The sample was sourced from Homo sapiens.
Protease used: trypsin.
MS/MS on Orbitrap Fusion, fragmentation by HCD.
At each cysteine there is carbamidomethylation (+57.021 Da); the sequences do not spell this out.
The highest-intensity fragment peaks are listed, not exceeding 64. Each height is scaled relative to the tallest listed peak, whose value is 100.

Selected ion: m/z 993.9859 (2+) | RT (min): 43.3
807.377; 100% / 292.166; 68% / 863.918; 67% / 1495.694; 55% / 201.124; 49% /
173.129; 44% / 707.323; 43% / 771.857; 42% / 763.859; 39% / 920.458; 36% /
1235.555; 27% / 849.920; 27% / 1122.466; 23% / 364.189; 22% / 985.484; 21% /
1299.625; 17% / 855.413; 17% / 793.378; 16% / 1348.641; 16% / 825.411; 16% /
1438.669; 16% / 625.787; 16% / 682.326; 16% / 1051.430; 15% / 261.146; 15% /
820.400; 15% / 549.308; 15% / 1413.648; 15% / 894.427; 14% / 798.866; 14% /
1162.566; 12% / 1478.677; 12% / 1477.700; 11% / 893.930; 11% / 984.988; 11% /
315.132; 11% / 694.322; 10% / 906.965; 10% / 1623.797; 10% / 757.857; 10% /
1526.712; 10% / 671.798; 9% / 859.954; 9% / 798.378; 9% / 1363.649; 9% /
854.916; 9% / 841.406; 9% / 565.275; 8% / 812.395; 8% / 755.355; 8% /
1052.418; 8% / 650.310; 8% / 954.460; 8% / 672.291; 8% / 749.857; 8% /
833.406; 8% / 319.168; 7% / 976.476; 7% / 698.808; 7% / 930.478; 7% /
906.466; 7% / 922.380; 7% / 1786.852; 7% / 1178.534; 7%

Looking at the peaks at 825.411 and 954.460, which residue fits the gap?
Gap of 129.049 observed, consistent with residue mass 129.043 for glutamate (E).

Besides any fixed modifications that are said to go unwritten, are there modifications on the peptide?
No, none to report.

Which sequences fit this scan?
TVYKGPNCIEHNEALLE - confident, 99%

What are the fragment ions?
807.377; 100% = b14++ / 292.166; 68% = int(YK) / 863.918; 67% = b15++ / 1495.694; 55% = y13 / 201.124; 49% = b2 /
173.129; 44% = a2 / 707.323; 43% = none / 771.857; 42% = b13++ / 763.859; 39% = none / 920.458; 36% = b16++ /
1235.555; 27% = none / 849.920; 27% = none / 1122.466; 23% = none / 364.189; 22% = b3 / 985.484; 21% = prec-NH3++ /
1299.625; 17% = b11 / 855.413; 17% = b15-NH3++ / 793.378; 16% = none / 1348.641; 16% = none / 825.411; 16% = y7 /
1438.669; 16% = y12 / 625.787; 16% = none / 682.326; 16% = none / 1051.430; 15% = none / 261.146; 15% = y2 /
820.400; 15% = none / 549.308; 15% = b5 / 1413.648; 15% = b12 / 894.427; 14% = y15++ isotope / 798.866; 14% = b14-NH3++ /
1162.566; 12% = b10 / 1478.677; 12% = y13-NH3 / 1477.700; 11% = y13-H2O / 893.930; 11% = y15++ / 984.988; 11% = prec-H2O++ /
315.132; 11% = int(NEA) / 694.322; 10% = none / 906.965; 10% = none / 1623.797; 10% = y14 / 757.857; 10% = none /
1526.712; 10% = none / 671.798; 9% = none / 859.954; 9% = none / 798.378; 9% = b14-H2O++ / 1363.649; 9% = none /
854.916; 9% = b15-H2O++ / 841.406; 9% = none / 565.275; 8% = none / 812.395; 8% = y14++ / 755.355; 8% = none /
1052.418; 8% = none / 650.310; 8% = b11++ / 954.460; 8% = y8 / 672.291; 8% = none / 749.857; 8% = none /
833.406; 8% = none / 319.168; 7% = none / 976.476; 7% = none / 698.808; 7% = none / 930.478; 7% = none /
906.466; 7% = none / 922.380; 7% = none / 1786.852; 7% = y15 / 1178.534; 7% = none